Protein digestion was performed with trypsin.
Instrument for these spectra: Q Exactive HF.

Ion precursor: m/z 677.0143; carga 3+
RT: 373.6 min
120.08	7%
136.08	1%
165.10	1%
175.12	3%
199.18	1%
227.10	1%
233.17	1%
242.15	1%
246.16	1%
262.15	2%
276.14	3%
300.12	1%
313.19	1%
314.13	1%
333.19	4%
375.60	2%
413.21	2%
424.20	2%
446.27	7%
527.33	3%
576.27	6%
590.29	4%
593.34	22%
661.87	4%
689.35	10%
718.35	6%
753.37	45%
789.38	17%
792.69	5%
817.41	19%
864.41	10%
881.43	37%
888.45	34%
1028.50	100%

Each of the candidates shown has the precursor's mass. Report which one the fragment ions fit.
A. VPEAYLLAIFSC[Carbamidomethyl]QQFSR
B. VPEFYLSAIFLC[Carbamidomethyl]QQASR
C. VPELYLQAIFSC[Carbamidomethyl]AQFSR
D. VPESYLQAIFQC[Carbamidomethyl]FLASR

D, that is, VPESYLQAIFQC[Carbamidomethyl]FLASR. The b and y ion matches total 2 for A, 3 for B, 2 for C and 13 for D.

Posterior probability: 0.99
Ions assigned: [(120.08, "imm. F"), (136.08, "imm. Y"), (175.12, "y1+"), (227.10, "internal PE"), (242.15, "internal LQ"), (262.15, "y2+"), (276.14, "internal FQ"), (313.19, "internal LQA"), (314.13, "internal PES"), (333.19, "y3+"), (413.21, "b4+"), (446.27, "y4+"), (576.27, "b5+"), (593.34, "y5+"), (689.35, "b6+"), (718.35, "internal PESYLQ"), (753.37, "y6+"), (817.41, "b7+"), (864.41, "y7-NH3+"), (881.43, "y7+"), (888.45, "b8+"), (1028.50, "y8+")]